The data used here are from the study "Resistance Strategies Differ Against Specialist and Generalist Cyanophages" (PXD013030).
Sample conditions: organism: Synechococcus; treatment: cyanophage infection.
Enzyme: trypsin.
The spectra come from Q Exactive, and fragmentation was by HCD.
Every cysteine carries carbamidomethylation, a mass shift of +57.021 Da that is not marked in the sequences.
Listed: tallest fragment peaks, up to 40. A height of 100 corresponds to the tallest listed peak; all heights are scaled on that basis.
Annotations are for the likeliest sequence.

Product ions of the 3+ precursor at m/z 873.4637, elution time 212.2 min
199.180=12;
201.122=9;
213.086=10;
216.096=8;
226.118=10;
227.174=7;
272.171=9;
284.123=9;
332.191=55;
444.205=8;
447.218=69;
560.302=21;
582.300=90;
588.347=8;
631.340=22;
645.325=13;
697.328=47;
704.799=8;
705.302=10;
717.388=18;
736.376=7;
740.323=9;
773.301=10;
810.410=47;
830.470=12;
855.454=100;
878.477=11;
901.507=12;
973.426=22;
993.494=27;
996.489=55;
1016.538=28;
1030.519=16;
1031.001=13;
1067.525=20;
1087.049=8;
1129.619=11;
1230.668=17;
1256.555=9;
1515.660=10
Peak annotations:
588.347: y5
717.388: y6 +E
830.470: y7 +I
901.507: y8 +A
1016.538: y9 +D
1129.619: y10 +L
1230.668: y11 +T
878.477: b8
993.494: b9 +D
645.325: b12^2+ +PQA
736.376: b14-18^2+
Peptide call: IHTIEANVDPQAVTLDAIESNIVR
Probability correct: 0.90
Modified residues: none
Elemental formula: C113H188N32O39
Order not fixed by the main ion series: I1-V8, P10-A12, S20-R24